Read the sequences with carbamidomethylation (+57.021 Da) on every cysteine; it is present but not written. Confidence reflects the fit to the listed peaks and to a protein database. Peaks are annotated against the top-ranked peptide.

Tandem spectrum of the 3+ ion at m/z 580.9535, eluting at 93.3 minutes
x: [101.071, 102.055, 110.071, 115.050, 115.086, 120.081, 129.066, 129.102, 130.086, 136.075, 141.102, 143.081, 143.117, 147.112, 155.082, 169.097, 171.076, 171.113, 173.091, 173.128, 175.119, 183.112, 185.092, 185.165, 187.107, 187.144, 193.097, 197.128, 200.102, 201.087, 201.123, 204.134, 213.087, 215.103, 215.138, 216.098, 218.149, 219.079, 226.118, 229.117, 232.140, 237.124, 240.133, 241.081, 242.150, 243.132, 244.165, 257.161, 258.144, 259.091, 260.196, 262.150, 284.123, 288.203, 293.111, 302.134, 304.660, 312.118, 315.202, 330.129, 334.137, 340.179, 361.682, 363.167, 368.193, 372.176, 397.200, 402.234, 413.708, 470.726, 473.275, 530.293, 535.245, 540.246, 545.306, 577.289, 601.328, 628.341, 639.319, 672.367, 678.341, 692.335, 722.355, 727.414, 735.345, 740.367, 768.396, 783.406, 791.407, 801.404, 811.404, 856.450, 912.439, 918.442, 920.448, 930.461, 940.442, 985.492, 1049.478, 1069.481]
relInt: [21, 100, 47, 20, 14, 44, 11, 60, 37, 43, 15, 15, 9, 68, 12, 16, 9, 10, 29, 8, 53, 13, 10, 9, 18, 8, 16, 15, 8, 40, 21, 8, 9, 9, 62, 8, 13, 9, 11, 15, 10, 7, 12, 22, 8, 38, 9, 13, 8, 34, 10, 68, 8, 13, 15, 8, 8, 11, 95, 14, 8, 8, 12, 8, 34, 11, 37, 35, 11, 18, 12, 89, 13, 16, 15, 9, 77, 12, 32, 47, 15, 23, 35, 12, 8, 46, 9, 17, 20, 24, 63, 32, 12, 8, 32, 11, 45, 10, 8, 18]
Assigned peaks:
147.112: y1
218.149: y2
315.202: y3
402.234: y4
473.275: y5
530.293: y6
601.328: y7
672.367: y8
801.404: y9
115.050: b1
540.246: b5
639.319: b6
740.367: b7
811.404: b8
940.442: b9
470.726: b9(2+)
1069.481: b10
535.245: b10(2+)
129.102: y1-H2O
130.086: y1-NH3
201.123: y2-NH3
912.439: y10-H2O
722.355: b7-H2O
361.682: b7-H2O(2+)
397.200: b8-H2O(2+)
783.406: a8
200.102: int AAG
216.098: int GAS
284.123: int TAE-H2O
302.134: int TAE
312.118: int AEE-H2O
330.129: int AEE
102.055: imm E
Top hit: (+43.01)-APRGDVTAEEAAGASPAK
Probability: 99%
Runners-up: none close
Monoisotopic mass: 1739.8438 Da
Mass error: -3.0 ppm
Intensity explained: 49%
Bond coverage: 14 of 17
Order taken from the database: P2-D5

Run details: Biological source: Homo sapiens. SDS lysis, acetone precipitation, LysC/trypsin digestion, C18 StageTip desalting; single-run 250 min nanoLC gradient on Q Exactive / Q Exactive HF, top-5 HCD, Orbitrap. Recorded for this sample: material: cell line; strain: TYKNUCP. Cleavage enzyme: trypsin. The peptide ions were fragmented by HCD.